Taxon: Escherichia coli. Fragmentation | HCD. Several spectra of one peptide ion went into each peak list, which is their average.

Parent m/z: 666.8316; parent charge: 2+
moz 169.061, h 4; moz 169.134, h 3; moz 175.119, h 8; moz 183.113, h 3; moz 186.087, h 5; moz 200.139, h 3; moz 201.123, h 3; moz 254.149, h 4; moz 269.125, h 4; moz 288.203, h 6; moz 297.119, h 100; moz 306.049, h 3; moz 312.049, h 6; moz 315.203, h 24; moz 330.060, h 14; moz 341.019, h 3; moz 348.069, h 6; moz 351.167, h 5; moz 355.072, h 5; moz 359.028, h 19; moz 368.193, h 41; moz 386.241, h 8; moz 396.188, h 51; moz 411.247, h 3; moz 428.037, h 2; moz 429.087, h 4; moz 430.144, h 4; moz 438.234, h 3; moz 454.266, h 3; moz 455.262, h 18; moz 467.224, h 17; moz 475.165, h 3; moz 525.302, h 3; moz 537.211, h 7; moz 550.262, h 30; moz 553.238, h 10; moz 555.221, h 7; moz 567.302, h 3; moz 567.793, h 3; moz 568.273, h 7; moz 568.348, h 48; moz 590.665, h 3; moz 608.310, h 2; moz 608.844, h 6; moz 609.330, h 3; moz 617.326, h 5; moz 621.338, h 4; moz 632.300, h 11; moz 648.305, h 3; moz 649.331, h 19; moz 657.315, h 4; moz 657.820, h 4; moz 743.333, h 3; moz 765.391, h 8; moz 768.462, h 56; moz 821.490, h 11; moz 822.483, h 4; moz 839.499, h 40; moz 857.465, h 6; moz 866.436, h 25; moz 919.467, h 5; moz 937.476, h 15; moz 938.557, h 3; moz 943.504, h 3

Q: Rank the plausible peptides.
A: Q[-17.0265]GQVATVLS[+79.9663]APAK
Chance of being right: 0.99

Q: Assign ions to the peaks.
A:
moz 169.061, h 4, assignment b2; moz 169.134, h 3, assignment unknown; moz 175.119, h 8, assignment unknown; moz 183.113, h 3, assignment unknown; moz 186.087, h 5, assignment internal GQ; moz 200.139, h 3, assignment y2-18; moz 201.123, h 3, assignment y2-17; moz 254.149, h 4, assignment unknown; moz 269.125, h 4, assignment a3; moz 288.203, h 6, assignment unknown; moz 297.119, h 100, assignment b3; moz 306.049, h 3, assignment unknown; moz 312.049, h 6, assignment unknown; moz 315.203, h 24, assignment y3; moz 330.060, h 14, assignment unknown; moz 341.019, h 3, assignment unknown; moz 348.069, h 6, assignment unknown; moz 351.167, h 5, assignment unknown; moz 355.072, h 5, assignment unknown; moz 359.028, h 19, assignment unknown; moz 368.193, h 41, assignment a4; moz 386.241, h 8, assignment y4; moz 396.188, h 51, assignment b4; moz 411.247, h 3, assignment unknown; moz 428.037, h 2, assignment unknown; moz 429.087, h 4, assignment unknown; moz 430.144, h 4, assignment unknown; moz 438.234, h 3, assignment unknown; moz 454.266, h 3, assignment unknown; moz 455.262, h 18, assignment y5-98; moz 467.224, h 17, assignment b5; moz 475.165, h 3, assignment unknown; moz 525.302, h 3, assignment unknown; moz 537.211, h 7, assignment unknown; moz 550.262, h 30, assignment b6-18; moz 553.238, h 10, assignment y5; moz 555.221, h 7, assignment unknown; moz 567.302, h 3, assignment unknown; moz 567.793, h 3, assignment unknown; moz 568.273, h 7, assignment b6; moz 568.348, h 48, assignment y6-98; moz 590.665, h 3, assignment unknown; moz 608.310, h 2, assignment unknown; moz 608.844, h 6, assignment unknown; moz 609.330, h 3, assignment unknown; moz 617.326, h 5, assignment unknown; moz 621.338, h 4, assignment unknown; moz 632.300, h 11, assignment unknown; moz 648.305, h 3, assignment y6-18; moz 649.331, h 19, assignment b7-18; moz 657.315, h 4, assignment unknown; moz 657.820, h 4, assignment parent-18^2; moz 743.333, h 3, assignment unknown; moz 765.391, h 8, assignment y7; moz 768.462, h 56, assignment y8-98; moz 821.490, h 11, assignment unknown; moz 822.483, h 4, assignment unknown; moz 839.499, h 40, assignment y9-98; moz 857.465, h 6, assignment unknown; moz 866.436, h 25, assignment y8; moz 919.467, h 5, assignment y9-18; moz 937.476, h 15, assignment y9; moz 938.557, h 3, assignment unknown; moz 943.504, h 3, assignment unknown

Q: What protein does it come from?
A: Bifunctional aspartokinase/homoserine dehydrogenase 1 (thrA, P00561), residues 30 to 42.